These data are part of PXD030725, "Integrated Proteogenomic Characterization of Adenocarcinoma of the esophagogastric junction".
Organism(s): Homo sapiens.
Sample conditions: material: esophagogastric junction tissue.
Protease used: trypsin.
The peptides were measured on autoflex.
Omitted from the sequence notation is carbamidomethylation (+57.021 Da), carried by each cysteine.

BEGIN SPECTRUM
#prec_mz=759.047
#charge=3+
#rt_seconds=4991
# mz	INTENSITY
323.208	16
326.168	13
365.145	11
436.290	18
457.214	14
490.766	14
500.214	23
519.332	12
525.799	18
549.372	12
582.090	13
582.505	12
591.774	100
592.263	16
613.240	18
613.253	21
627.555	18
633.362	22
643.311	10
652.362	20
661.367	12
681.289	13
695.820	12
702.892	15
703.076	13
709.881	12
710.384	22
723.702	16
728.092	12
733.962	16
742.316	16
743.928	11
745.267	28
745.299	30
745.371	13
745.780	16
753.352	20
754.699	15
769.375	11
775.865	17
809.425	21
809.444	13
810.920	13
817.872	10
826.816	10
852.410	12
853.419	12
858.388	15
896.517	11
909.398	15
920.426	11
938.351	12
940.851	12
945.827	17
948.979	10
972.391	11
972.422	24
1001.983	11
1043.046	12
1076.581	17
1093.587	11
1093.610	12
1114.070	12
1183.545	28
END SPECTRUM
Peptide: LD[Dehydrated]GNYLKPPIPLDLMMCFR 35%
Precursor neutral mass: 2274.119 Da
Fragment ions:
KPP internal: 323.208
PLD internal: 326.168
b4-NH3: 365.145
LKPP internal: 436.290
b9^2: 490.766
y9^2: 591.774
y4: 613.253
PPIPLD internal: 633.362
b12^2: 652.362
b13^2: 709.881
y12^2: 745.371
b7-NH3: 769.375
y13^2: 809.425
y7: 972.422
b10-NH3: 1076.581
b10: 1093.610